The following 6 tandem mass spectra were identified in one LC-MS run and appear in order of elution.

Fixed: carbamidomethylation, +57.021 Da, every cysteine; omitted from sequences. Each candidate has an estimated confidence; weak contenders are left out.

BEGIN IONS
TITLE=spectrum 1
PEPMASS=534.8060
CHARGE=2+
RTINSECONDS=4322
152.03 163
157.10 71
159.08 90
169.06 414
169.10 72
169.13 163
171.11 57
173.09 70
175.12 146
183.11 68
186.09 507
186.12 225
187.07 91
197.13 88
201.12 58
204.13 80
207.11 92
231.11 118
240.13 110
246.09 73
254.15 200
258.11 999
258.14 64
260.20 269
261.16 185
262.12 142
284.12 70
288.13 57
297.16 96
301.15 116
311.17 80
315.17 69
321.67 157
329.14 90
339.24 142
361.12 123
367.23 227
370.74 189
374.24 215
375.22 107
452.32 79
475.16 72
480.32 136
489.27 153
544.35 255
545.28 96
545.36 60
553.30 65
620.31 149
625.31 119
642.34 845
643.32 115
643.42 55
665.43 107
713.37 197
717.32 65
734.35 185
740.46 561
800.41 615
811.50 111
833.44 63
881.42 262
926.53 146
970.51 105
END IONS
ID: AADAPVGLLGKG, 0.99
Modifications: none
Intensity explained: 35%
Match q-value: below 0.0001
Peak identities: y2-H2O = 186.12, y2 = 204.13, internal-PVG = 254.15, b3 = 258.11, y3 = 261.16, internal-DAP = 284.12, a4 = 301.15, b4 = 329.14, internal-PVGL = 367.23, y8++ = 370.74, y4 = 374.24, internal-PVGLL = 480.32, y6 = 544.35, y7 = 643.42, y8 = 740.46, y9 = 811.50, y10 = 926.53
Further peaks fit a co-eluting peptide: GQFNMNDLK (2+, m/z 533.75): b2 = 186.09, y2 = 260.20, y3 = 375.22, y4 = 489.27, y5 = 620.31, y6 = 734.35, y7 = 881.42

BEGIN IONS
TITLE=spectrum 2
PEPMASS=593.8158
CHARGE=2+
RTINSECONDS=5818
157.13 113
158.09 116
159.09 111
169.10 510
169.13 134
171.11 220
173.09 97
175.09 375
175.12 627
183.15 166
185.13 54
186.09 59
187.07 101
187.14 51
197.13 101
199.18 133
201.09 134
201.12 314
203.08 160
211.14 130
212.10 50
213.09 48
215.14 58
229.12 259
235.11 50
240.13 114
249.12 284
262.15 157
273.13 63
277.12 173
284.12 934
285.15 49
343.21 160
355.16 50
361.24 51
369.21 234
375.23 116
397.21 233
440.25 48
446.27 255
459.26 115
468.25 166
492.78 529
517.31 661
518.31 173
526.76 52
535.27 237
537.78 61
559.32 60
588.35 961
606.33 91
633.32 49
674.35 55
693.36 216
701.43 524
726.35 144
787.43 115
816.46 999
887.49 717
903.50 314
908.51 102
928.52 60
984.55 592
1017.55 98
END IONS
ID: MAPADLAAALSR, 0.99
Modifications: none
Intensity explained: 68%
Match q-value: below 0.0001
Peak identities: internal-LA-CO = 157.13, y1-NH3 = 158.09, internal-AP = 169.10, a2 = 175.09, y1 = 175.12, internal-LA = 185.13, internal-AD = 187.07, internal-LS = 201.12, b2 = 203.08, internal-DL = 229.12, internal-APA = 240.13, y2 = 262.15, internal-PAD = 284.12, internal-APAD = 355.16, y3 = 375.23, internal-PADL = 397.21, y4 = 446.27, internal-PADLA = 468.25, y10++ = 492.78, y5 = 517.31, y6 = 588.35, y7 = 701.43, y8 = 816.46, y9 = 887.49, y10 = 984.55
Further peaks fit a co-eluting peptide: AVNPLSFGGLGR (2+, m/z 594.33): b2 = 171.11, b3 = 285.15, y5 = 459.26, y6 = 606.33, y7 = 693.36, y9 = 903.50, y10 = 1017.55

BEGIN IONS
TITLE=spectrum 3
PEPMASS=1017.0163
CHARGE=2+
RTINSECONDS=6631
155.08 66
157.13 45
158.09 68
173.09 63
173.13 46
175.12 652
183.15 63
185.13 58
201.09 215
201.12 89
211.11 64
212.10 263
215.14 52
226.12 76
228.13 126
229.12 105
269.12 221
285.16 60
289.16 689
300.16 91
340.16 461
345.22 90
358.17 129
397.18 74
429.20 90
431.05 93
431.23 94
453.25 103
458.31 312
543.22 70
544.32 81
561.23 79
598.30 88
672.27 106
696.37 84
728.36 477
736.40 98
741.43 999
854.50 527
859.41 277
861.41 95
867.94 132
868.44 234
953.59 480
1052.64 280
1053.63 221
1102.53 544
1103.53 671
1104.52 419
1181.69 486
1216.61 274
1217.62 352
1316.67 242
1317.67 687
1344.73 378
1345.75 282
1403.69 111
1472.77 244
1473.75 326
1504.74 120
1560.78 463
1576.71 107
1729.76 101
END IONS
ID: EYGPNQYEVVIGPEIGLR, 0.99
Modifications: none
Intensity explained: 37%
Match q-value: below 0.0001
Peak identities: y1-NH3 = 158.09, y1 = 175.12, internal-GPN = 269.12, internal-EIG = 300.16, internal-PNQ = 340.16, y3 = 345.22, internal-GPNQ = 397.18, y4 = 458.31, b5-H2O = 543.22, b5 = 561.23, b6-NH3 = 672.27, y7 = 741.43, y8 = 854.50, y9 = 953.59, y10 = 1052.64, y11 = 1181.69, y12 = 1344.73
Further peaks fit a co-eluting peptide: TAGGALSGVTIGSVMPNLDGGR (2+, m/z 1015.52): b2 = 173.09, y3 = 289.16, b5 = 358.17, y8 = 859.41, y11 = 1102.53, y13 = 1316.67

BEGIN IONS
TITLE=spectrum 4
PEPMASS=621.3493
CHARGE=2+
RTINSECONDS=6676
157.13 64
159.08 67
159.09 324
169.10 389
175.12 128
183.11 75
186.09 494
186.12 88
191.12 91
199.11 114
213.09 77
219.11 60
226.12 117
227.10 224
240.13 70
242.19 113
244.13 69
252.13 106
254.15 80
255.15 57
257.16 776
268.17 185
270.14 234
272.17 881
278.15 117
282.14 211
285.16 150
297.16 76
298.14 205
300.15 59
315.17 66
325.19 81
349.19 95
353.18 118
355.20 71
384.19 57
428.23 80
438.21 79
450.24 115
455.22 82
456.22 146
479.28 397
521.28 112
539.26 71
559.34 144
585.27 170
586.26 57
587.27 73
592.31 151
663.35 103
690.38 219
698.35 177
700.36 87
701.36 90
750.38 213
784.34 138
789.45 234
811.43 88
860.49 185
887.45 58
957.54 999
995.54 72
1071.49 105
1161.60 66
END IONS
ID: AGGVPAVMGELLK, 0.99
Modifications: none
Intensity explained: 43%
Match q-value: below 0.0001
Peak identities: b3 = 186.09, y2-H2O = 242.19, internal-GVP = 254.15, a4 = 257.16, internal-VPA = 268.17, internal-GEL-H2O = 282.14, b4 = 285.16, internal-GEL = 300.15, internal-GVPA = 325.19, internal-PAVMG = 456.22, y9++ = 479.28, y5 = 559.34, internal-PAVMGE = 585.27, y6 = 690.38, y7 = 789.45, y8 = 860.49, y9 = 957.54

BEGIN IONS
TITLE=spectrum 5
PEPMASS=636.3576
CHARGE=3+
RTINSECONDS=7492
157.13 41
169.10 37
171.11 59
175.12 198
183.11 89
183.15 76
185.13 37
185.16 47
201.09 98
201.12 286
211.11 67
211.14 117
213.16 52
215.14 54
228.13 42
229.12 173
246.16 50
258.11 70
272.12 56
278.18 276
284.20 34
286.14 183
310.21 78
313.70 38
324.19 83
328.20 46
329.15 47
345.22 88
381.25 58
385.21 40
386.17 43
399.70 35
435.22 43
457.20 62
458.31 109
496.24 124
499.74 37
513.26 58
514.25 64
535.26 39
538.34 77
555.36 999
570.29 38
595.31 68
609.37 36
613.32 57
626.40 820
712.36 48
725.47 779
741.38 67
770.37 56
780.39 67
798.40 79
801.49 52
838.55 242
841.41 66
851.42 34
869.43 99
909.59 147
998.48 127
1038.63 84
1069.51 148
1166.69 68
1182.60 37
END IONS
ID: EVLGDVQGAEALVAPLVAR, 0.99
Modifications: none
Intensity explained: 90%
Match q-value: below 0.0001
Peak identities: internal-AL-CO = 157.13, internal-AP = 169.10, internal-LG = 171.11, y1 = 175.12, internal-PL-CO = 183.15, internal-AL = 185.13, internal-VL-CO = 185.16, internal-AE = 201.09, a2 = 201.12, b2-H2O = 211.11, internal-PL = 211.14, internal-VL = 213.16, internal-VQ = 228.13, b2 = 229.12, y2 = 246.16, internal-GAE = 258.11, internal-GDV = 272.12, y5++ = 278.18, internal-ALV = 284.20, internal-LGD = 286.14, internal-PLV = 310.21, y6++ = 313.70, b3-H2O = 324.19, y3-NH3 = 328.20, internal-GAEA = 329.15, y3 = 345.22, internal-VLGD = 385.21, internal-QGAE = 386.17, y4 = 458.31, b5-H2O = 496.24, b5 = 514.25, y5-NH3 = 538.34, y5 = 555.36, b6-H2O = 595.31, y6-NH3 = 609.37, b6 = 613.32, y6 = 626.40, y7 = 725.47, b7 = 741.38, b8-H2O = 780.39, b8 = 798.40, y8 = 838.55, b9-H2O = 851.42, b9 = 869.43, y9 = 909.59, b10 = 998.48, y10 = 1038.63, b11 = 1069.51, y12 = 1166.69, b12 = 1182.60

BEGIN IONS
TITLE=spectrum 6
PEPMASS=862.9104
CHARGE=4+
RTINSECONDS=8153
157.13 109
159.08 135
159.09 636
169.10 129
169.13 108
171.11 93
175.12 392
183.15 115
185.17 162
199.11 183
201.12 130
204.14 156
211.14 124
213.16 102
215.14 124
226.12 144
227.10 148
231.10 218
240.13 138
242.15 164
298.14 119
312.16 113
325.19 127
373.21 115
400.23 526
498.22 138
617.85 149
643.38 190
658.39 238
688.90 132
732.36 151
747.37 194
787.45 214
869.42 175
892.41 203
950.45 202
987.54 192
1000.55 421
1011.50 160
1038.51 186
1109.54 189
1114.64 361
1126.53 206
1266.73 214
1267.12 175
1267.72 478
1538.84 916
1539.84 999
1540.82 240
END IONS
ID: ASMIALHGQEAWDAALAEQESIDAAGGVQESHR, 0.90
Modifications: none
Intensity explained: 20%
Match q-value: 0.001
Peak identities: b2 = 159.08, imm(W) = 159.09, y1 = 175.12, y8 = 869.42, y17++ = 892.41, y10 = 1011.50, b10 = 1038.51, b11 = 1109.54, y11 = 1126.53

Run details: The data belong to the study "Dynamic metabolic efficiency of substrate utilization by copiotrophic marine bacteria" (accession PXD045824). The study covers Alteromonas macleodii and Ruegeria pomeroyi DSS-3. Protein extracts, tryptic digest; trap and C18 Reprosil-Gold nanoLC column, 190 min formic acid/acetonitrile gradient; Orbitrap Fusion, orbitrap MS1 at 240000 resolution, data-dependent ion-trap MS/MS, label-free. Experimental condition: strain: DSS-3; material: cells; medium: acetate. Proteolysis: trypsin. The data come from Orbitrap Fusion.